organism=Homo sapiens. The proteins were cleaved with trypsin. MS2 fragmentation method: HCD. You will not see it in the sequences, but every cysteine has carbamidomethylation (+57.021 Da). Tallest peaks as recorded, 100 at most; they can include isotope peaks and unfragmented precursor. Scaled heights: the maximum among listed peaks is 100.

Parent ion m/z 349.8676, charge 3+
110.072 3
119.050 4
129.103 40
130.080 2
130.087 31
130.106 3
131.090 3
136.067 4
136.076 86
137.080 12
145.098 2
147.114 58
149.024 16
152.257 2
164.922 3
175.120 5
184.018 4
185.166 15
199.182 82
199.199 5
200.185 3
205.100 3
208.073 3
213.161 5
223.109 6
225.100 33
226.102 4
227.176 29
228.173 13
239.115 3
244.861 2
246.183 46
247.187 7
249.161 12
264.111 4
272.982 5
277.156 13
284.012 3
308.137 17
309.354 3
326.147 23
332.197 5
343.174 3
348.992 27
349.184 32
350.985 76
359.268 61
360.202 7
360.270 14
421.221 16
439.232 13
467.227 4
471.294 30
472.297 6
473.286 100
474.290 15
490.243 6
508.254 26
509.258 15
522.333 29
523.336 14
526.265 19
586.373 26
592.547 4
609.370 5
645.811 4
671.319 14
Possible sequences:
- SHTLSYLVK, secure
Modifications: none
Chemical formula: C48H78N12O14
Monoisotopic mass: 1046.5760 Da
Precursor error: +4.7 ppm
Share of listed intensity explained: 55%
Source protein: Tetratricopeptide repeat protein 17 (TTC17, Q96AE7)
Protein positions: 560-568
Taxon: Homo sapiens
Precursor neutral mass: 1046.581 Da
Residues whose order the peaks leave open: S1-H2
Peak assignments: 110.072 imm H, 129.103 y1-H2O, 130.087 y1-NH3, 130.106 y1-H2O iso1, 131.090 y1-NH3 iso1, 136.076 imm Y, 137.080 imm Y iso1, 147.114 y1, 185.166 internal-LV-CO, 213.161 internal-LV, 225.100 b2, 226.102 b2 iso1, 228.173 y2-H2O, 239.115 internal-HT, 246.183 y2, 247.187 y2 iso1, 249.161 internal-YL-CO, 277.156 internal-YL, 308.137 b3-H2O, 326.147 b3, 359.268 y3, 360.270 y3 iso1, 421.221 b4-H2O, 439.232 b4, 508.254 b5-H2O, 509.258 b5-H2O iso1, 522.333 y4, 523.336 y4 iso1, 526.265 b5, 609.370 y5, 671.319 b6-H2O